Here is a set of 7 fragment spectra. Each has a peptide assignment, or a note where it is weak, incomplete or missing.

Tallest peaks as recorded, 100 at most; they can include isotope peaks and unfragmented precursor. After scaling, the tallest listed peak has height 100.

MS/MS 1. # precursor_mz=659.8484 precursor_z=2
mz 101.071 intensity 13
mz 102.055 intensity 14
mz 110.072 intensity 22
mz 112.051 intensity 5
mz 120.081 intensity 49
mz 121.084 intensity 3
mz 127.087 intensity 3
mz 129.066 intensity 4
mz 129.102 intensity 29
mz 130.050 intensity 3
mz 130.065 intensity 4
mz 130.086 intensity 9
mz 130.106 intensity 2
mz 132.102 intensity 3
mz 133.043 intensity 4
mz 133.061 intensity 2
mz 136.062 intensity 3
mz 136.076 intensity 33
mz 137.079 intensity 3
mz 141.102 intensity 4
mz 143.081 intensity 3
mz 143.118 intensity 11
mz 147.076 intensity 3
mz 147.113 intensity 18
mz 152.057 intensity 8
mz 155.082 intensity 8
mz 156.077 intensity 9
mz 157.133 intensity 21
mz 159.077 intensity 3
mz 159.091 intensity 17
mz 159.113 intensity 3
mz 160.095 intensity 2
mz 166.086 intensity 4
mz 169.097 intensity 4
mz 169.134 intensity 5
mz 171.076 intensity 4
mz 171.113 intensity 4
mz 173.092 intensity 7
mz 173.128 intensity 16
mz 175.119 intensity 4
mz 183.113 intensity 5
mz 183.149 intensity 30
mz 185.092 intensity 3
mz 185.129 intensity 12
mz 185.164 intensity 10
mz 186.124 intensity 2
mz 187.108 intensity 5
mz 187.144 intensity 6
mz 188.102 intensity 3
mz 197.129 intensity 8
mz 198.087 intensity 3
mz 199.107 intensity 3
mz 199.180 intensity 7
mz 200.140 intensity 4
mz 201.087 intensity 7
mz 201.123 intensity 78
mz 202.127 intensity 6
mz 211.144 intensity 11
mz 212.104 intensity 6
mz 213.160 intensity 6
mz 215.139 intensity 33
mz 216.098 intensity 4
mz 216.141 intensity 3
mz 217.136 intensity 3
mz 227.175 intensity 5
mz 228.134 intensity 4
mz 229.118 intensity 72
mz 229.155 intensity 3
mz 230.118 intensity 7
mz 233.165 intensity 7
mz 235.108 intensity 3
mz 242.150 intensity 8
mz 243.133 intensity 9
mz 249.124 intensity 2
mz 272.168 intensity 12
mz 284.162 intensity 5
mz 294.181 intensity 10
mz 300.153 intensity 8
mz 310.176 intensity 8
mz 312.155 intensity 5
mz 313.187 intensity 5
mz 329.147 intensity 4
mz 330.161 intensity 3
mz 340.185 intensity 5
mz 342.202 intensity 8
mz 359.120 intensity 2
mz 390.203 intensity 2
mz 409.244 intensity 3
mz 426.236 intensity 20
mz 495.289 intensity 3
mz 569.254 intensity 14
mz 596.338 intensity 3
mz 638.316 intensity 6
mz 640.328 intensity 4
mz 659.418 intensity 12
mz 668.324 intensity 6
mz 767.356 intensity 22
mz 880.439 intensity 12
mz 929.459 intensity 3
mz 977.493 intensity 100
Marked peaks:
ion	m/z
y1 +K	147.113
y2 +Y	310.176
y3 +V	409.244
y5 +ND	638.316
y6 +E	767.356
y7 +I	880.439
y8 +P	977.493
b2 +DL	229.118
b3 +L	342.202
y1-H2O	129.102
y1-NH3	130.086
a2	201.123
NDV internal	329.147
PIE internal	340.185
END internal	359.120
PIEND internal	569.254
PIENDV internal	668.324
imm(E)	102.055
imm(Y)	136.076
imm(Y) isotope	137.079
a2 isotope	202.127
Ranked matches: {"DLLPIENDVYK": 0.99}

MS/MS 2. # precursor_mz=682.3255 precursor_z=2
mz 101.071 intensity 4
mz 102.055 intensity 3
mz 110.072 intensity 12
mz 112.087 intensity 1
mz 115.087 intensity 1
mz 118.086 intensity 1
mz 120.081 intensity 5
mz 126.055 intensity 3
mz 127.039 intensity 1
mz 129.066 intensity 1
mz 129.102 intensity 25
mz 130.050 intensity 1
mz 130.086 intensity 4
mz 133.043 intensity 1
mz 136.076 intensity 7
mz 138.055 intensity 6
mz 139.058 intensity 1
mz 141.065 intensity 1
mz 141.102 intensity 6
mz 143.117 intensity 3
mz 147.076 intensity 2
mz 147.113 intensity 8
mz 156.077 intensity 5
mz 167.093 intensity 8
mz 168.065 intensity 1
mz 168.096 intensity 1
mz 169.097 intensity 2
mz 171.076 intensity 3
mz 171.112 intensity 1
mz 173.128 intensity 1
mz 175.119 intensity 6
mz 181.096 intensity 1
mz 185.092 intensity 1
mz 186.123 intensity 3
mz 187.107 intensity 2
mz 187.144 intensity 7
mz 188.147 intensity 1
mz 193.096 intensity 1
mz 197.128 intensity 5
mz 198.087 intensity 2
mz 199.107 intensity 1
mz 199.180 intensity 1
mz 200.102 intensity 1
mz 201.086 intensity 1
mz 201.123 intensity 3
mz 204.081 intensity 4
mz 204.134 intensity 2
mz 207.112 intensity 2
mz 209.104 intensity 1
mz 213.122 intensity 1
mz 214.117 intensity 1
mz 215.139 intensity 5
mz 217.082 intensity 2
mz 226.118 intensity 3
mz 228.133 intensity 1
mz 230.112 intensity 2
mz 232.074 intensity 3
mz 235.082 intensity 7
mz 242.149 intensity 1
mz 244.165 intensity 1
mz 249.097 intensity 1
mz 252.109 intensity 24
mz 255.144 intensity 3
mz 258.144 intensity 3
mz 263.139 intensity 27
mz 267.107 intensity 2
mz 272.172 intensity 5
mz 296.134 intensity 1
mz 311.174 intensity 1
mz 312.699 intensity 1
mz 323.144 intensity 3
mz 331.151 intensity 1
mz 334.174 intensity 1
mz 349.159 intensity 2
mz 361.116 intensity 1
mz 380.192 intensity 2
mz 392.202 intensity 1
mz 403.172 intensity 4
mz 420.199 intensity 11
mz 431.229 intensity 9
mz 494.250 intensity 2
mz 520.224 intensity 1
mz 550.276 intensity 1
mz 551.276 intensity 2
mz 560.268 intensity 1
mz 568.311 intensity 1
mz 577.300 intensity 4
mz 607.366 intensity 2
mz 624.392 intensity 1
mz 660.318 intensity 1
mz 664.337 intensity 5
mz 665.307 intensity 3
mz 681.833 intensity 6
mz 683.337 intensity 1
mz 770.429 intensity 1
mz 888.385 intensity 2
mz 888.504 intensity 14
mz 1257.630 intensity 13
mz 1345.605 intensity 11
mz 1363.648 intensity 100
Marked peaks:
ion	m/z
y1 +R	175.119
y2 +P	272.172
y5 +PVR	624.392
y5++	312.699
y7 +TY	888.504
b2 +C[+57.0215]A	232.074
b3 +E	361.116
y2-NH3	255.144
y5-NH3	607.366
y6-NH3	770.429
a1	133.043
a2	204.081
imm(E)	102.055
imm(R-NH3)	112.087
imm(Y)	136.076
Ranked matches: {"C[+57.0215]AEDTYPVRPR": 0.75, "another sequence or form": 0.25}

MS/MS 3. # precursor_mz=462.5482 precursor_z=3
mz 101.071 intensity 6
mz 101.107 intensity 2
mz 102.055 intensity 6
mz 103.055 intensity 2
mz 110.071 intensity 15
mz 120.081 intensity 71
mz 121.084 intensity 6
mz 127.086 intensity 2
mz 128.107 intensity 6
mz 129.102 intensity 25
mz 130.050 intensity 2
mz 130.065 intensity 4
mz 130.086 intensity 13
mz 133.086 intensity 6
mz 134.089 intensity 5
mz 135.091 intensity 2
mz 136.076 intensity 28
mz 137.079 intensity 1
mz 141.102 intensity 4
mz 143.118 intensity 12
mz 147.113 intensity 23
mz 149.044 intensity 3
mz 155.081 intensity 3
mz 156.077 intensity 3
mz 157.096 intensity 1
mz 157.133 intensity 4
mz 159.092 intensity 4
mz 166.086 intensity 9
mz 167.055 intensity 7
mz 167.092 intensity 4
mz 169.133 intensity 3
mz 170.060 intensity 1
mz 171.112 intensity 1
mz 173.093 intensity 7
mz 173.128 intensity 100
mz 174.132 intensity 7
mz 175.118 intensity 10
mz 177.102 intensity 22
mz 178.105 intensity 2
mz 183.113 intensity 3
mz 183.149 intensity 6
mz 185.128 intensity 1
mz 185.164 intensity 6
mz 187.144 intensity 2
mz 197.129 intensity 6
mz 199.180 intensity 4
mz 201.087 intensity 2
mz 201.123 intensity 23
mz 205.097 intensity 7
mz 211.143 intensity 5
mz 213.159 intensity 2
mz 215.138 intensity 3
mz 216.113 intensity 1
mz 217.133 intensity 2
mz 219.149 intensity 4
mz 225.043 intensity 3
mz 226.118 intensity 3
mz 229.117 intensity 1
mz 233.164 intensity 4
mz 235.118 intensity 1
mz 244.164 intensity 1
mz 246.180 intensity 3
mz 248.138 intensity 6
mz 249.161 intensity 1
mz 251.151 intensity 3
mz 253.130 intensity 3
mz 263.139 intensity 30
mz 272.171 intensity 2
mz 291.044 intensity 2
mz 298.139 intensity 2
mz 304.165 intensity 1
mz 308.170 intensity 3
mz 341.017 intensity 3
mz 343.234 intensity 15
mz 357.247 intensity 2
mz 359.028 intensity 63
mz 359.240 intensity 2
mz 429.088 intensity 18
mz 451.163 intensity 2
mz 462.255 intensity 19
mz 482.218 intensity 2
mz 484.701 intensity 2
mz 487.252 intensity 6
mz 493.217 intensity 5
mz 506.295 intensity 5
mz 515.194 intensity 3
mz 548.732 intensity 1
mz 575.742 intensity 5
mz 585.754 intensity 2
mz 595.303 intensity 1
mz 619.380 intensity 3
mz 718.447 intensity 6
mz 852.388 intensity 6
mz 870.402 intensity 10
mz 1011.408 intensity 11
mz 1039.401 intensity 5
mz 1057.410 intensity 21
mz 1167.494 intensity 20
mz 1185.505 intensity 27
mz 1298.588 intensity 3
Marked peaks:
ion	m/z
y1 +K	147.113
y3 +PI	357.247
y7	870.402
y8++ +D	493.217
y10 +AE	1185.505
y11 +L	1298.588
b2 +SL	201.123
y1-H2O	129.102
y1-NH3	130.086
y7-H2O	852.388
y8-NH3++	484.701
y9-H2O++	548.732
y10-H2O	1167.494
b2-H2O	183.113
a2	173.128
a3	244.164
imm(Q)	101.071
imm(K)	101.107
imm(E)	102.055
imm(F)	120.081
imm(F) isotope	121.084
a2 isotope	174.132
Ranked matches: {"SLAEDFAEQPIK with a calcium ion in place of two protons (+37.947 Da) (unlocalised)": 0.90}

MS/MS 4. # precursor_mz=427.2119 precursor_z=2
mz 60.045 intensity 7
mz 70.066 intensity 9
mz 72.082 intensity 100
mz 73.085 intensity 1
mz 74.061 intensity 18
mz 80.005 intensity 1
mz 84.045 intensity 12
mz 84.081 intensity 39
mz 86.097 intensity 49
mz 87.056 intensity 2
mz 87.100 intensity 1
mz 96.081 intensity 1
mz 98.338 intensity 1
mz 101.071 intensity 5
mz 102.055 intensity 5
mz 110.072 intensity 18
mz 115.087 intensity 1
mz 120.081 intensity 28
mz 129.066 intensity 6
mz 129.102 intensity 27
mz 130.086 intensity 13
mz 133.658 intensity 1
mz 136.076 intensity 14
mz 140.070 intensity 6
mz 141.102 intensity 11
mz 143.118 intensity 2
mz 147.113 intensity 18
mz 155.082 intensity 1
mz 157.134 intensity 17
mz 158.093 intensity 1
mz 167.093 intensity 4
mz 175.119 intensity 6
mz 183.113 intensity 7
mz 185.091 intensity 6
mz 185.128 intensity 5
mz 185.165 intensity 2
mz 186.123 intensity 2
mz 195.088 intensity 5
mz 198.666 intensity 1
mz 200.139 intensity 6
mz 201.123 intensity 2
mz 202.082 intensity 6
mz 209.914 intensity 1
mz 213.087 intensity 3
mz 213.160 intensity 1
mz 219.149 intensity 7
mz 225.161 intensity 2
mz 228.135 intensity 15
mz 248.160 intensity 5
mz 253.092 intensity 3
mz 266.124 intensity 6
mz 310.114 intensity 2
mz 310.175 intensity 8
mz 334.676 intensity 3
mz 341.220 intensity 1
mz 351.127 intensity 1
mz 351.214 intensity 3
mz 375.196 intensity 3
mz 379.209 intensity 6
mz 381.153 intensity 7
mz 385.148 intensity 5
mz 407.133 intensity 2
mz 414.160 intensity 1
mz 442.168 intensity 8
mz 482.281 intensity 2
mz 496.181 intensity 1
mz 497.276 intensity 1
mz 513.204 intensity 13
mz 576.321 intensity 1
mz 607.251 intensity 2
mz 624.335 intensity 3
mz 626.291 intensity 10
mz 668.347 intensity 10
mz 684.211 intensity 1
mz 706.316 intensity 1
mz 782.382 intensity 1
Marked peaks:
ion	m/z
y3 +HDN	385.148
y4 +G	442.168
y5 +A	513.204
y6 +L	626.291
y8 +GV	782.382
b2 +AG	129.066
b3 +V	228.135
b4 +L	341.220
y5-NH3	496.181
a2	101.071
a3	200.139
AGH internal	266.124
GHD internal	310.114
LAGH internal	379.209
AGHD internal	381.153
imm(V)	72.082
imm(L/I)	86.097
imm(N)	87.056
imm(H)	110.072
imm(V) isotope	73.085
imm(L/I) isotope	87.100
Ranked matches: {"AGVLAGHDN": 0.85, "another sequence or form": 0.15}

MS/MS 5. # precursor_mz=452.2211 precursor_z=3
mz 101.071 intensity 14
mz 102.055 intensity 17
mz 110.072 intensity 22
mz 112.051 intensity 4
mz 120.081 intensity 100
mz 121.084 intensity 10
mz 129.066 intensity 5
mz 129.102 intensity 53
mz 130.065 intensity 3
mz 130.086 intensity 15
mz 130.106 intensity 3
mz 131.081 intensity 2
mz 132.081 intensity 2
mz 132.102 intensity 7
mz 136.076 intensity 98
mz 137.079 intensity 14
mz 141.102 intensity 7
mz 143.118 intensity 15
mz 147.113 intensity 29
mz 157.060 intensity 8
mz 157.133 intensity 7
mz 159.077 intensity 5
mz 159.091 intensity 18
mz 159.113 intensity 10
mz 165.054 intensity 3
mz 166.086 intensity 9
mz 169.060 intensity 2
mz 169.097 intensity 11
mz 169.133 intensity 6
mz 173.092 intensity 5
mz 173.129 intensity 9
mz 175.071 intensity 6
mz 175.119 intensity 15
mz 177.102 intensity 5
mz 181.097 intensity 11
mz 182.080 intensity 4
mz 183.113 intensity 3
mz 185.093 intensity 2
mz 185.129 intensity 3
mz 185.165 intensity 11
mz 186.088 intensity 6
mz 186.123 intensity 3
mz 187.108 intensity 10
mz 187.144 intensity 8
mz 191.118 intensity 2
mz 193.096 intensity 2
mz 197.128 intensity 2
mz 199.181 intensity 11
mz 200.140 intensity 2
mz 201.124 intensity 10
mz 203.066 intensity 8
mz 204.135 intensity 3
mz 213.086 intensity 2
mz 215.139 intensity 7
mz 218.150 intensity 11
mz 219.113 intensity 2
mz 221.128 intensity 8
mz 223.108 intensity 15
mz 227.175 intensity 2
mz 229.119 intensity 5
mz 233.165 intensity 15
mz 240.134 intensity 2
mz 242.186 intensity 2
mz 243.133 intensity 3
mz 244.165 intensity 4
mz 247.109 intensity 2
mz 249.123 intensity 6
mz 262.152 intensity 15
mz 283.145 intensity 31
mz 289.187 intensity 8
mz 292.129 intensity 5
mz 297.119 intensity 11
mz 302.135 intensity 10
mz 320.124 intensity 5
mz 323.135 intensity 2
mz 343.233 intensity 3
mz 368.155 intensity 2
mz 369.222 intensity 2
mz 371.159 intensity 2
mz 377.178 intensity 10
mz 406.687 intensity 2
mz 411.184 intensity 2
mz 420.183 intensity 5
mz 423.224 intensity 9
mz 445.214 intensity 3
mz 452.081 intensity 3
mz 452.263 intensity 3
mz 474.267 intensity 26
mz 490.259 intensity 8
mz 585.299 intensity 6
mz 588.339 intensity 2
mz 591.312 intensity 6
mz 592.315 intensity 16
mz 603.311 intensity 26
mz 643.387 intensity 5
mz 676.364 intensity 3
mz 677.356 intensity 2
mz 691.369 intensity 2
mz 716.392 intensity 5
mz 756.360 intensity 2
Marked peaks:
ion	m/z
y1 +K	147.113
y2 +A	218.150
y3 +A	289.187
y5 +GQ	474.267
y6 +E	603.311
y7 +L	716.392
b2 +SD	203.066
b3 +V	302.135
y1-H2O	129.102
y1-NH3	130.086
y2-H2O	200.140
y2-NH3	201.124
y6-H2O	585.299
b4-H2O	371.159
a2	175.071
imm(Q)	101.071
imm(E)	102.055
imm(Y)	136.076
y1-H2O isotope	130.106
imm(Y) isotope	137.079
Ranked matches: {"SDVSSYLEGQAAK": 0.99}

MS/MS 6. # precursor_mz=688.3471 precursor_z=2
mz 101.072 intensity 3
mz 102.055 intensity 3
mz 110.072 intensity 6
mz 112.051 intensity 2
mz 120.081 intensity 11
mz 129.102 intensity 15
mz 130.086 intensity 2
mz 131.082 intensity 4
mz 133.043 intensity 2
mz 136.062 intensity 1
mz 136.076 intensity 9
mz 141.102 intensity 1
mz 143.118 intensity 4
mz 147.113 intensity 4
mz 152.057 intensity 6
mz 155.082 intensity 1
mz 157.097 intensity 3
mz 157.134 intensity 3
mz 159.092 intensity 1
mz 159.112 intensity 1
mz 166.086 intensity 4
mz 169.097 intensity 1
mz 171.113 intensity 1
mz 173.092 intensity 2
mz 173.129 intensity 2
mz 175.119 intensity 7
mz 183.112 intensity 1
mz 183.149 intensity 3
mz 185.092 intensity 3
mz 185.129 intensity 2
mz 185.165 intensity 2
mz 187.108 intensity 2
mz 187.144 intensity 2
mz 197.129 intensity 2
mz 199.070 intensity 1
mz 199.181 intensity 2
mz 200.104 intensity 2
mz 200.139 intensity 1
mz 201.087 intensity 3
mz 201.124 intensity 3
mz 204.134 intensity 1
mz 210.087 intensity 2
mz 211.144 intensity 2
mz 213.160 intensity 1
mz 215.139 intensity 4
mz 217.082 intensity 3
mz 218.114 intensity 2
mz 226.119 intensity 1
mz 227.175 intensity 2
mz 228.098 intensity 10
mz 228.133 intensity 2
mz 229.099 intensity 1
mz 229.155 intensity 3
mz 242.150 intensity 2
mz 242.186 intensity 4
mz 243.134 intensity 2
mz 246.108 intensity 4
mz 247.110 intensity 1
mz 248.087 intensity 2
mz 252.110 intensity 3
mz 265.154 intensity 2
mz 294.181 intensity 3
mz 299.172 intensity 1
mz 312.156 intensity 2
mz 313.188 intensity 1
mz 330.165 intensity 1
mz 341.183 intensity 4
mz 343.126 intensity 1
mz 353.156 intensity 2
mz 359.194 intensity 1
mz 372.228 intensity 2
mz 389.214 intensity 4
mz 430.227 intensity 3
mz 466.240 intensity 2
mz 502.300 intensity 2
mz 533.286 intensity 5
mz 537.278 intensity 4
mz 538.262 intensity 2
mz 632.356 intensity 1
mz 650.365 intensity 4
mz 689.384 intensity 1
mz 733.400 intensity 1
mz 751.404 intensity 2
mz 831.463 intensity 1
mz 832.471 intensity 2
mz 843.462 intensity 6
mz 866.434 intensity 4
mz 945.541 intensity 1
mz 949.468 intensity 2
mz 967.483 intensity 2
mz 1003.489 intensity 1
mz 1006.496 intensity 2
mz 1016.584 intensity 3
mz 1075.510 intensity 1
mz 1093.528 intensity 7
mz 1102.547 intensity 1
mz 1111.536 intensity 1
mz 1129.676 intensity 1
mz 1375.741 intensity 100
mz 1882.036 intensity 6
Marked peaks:
ion	m/z
y1 +F	166.086
y2 +V	265.154
b2 +NH	252.110
b3 +T	353.156
b4 +L	466.240
b5 +A	537.278
b6 +L	650.365
b7 +T	751.404
b8 +D	866.434
b9 +T	967.483
b11 +GS	1111.536
b6-H2O	632.356
b7-H2O	733.400
b9-H2O	949.468
b10-H2O	1006.496
b11-H2O	1093.528
imm(H)	110.072
imm(F)	120.081
Ranked matches: {"NHTLALTDTGSVF": 0.99}

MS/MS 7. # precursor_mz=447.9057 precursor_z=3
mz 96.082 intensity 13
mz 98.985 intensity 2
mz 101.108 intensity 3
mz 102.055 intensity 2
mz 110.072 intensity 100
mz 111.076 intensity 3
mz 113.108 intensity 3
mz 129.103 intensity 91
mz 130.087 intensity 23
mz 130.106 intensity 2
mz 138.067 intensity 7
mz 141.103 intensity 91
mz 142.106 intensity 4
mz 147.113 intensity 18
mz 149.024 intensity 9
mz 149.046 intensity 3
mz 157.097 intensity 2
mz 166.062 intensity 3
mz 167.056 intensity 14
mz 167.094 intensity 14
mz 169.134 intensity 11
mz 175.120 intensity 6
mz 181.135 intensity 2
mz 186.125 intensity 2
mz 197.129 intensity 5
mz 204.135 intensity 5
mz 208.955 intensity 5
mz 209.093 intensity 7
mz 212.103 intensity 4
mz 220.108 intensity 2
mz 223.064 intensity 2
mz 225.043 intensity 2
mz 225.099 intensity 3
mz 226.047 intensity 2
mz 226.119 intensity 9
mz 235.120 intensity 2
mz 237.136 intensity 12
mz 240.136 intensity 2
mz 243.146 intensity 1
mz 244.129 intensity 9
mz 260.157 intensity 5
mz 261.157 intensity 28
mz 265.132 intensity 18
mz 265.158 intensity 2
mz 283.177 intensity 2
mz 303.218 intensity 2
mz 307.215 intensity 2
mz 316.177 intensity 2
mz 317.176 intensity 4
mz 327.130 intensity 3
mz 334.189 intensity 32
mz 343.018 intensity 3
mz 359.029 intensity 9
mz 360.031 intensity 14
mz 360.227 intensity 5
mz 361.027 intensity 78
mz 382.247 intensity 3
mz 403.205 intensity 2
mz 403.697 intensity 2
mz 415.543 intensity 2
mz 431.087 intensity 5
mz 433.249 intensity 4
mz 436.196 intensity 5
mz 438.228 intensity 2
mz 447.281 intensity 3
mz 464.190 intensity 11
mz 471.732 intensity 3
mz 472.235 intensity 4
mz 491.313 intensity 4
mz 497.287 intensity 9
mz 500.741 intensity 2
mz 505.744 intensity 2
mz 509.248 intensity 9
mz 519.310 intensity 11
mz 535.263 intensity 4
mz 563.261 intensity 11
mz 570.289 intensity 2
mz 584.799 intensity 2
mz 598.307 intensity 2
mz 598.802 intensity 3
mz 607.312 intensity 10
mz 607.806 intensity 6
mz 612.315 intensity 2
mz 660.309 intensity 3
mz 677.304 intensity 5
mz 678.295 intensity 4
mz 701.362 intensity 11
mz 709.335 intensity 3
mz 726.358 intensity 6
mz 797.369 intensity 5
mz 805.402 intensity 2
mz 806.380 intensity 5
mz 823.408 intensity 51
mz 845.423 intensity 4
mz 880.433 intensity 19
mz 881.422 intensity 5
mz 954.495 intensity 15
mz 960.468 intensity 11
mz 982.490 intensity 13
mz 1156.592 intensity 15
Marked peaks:
ion	m/z
y1 +K	147.113
y2 +N	261.157
y3 +V	360.227
y4 +H	497.287
y5 +D	612.315
y6 +N	726.358
y7 +P	823.408
y8 +H	960.468
y10 +PV	1156.592
b1 +[+57.0215]-K	186.125
b2 +P	283.177
b3 +V	382.247
b4 +H	519.310
b4++	260.157
b7 +PND	845.423
b8 +H	982.490
b10++ +VN	598.307
y1-H2O	129.103
y1-NH3	130.087
y2-H2O	243.146
y2-NH3	244.129
y6-NH3	709.335
y7-H2O	805.402
y7-NH3	806.380
y7-H2O++	403.205
y7-NH3++	403.697
y8-H2O++	471.732
y10-NH3++	570.289
a4	491.313
a8	954.495
PND internal	327.130
PVH internal	334.189
HPND internal	464.190
PNDHV internal	563.261
PVHPND internal	660.309
PNDHVN internal	677.304
imm(K)	101.108
imm(H)	110.072
imm(H) isotope	111.076
y1-H2O isotope	130.106
Ranked matches: {"[+57.0215]-KPVHPNDHVNK": 0.80, "K[+57.0215]PVHPNDHVNK": 0.10}
The fragments leave the site open.

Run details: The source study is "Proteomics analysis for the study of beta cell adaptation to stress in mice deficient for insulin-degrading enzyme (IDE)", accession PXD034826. Sample organism: Mus musculus. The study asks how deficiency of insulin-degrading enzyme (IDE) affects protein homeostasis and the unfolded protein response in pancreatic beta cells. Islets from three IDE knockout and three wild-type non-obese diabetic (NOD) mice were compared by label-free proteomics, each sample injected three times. Protease used: trypsin. Note that the instrument was timsTOF. Multiply charged fragments may be listed at their singly charged m/z, since the data were charge-deconvoluted.